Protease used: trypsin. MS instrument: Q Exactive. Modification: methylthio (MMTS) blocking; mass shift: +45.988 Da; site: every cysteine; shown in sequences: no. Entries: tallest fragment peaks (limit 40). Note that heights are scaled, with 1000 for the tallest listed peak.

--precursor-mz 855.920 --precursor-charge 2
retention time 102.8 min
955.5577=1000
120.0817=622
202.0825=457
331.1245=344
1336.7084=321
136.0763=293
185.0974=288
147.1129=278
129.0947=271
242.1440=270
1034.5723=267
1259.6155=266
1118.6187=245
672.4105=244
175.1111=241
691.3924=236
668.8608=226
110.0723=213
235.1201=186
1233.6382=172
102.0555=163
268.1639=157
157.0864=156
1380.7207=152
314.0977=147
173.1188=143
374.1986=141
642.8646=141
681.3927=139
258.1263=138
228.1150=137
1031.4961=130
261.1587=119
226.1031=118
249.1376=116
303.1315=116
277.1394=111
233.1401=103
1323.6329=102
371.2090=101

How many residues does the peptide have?
15 residues in total.

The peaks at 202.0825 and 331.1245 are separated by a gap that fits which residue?
Peak-to-peak difference 129.0420; matches glutamate (E), residue mass 129.0426.

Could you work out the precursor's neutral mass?
1709.825 Da, obtained as 2 × (m/z − 1.00728).

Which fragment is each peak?
y1 = 147.1129 | y6 = 672.4105 | y9 = 955.5577 | y10 = 1118.6187 | y11 = 1233.6382 | y12 = 1380.7207 | b2 = 202.0825 | b3 = 331.1245 | b3-NH3 = 314.0977 | a3 = 303.1315 | imm(E) = 102.0555 | imm(F) = 120.0817 | imm(Y) = 136.0763

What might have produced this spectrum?
SNEFDYPSVGQLVQK (0.99)

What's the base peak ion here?
Ion y9 is the peak at m/z 955.5577: the last 9 residues (PSVGQLVQK), charge 1+.